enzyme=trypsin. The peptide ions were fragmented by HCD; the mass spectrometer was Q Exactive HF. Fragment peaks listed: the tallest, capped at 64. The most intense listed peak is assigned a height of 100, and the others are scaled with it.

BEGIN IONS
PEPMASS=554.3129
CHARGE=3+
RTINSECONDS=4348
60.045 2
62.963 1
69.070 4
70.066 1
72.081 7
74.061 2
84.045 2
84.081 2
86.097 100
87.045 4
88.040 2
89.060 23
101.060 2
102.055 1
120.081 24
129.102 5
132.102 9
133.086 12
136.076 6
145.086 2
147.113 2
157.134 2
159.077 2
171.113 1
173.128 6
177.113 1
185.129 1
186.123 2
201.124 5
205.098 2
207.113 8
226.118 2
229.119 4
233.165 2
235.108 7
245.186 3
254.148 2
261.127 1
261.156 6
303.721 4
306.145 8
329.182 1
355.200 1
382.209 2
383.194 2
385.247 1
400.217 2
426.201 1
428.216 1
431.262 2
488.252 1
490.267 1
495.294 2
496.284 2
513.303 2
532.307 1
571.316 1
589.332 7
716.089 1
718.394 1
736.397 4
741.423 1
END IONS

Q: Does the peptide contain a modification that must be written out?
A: None.

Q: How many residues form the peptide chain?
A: Length: 16 residues.

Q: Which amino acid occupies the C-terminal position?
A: Lysine [K].

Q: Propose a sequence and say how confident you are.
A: QASLIIDAIFGTGLNK
Confidence: 99%
Other candidates: none close

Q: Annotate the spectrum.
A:
147.113 y1 +K
74.061 y1^2
261.156 y2 +N
431.262 y4 +GL
532.307 y5 +T
589.332 y6 +G
736.397 y7 +F
400.217 b4
513.303 b5 +I
741.423 b7 +ID
129.102 y1-H2O
571.316 y6-H2O
718.394 y7-H2O
382.209 b4-H2O
383.194 b4-NH3
495.294 b5-H2O
496.284 b5-NH3
157.134 int AI-CO
159.077 int AS
171.113 int GL
173.128 int SL-CO
185.129 int AI
201.124 int SL
205.098 int FG
229.119 int ID
306.145 int FGT
329.182 int GTGL
385.247 int ASLI
60.045 immonium S
84.045 immonium Q-NH3
84.081 immonium K-NH3
86.097 immonium L/I
88.040 immonium D
120.081 immonium F

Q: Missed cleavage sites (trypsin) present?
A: None were missed.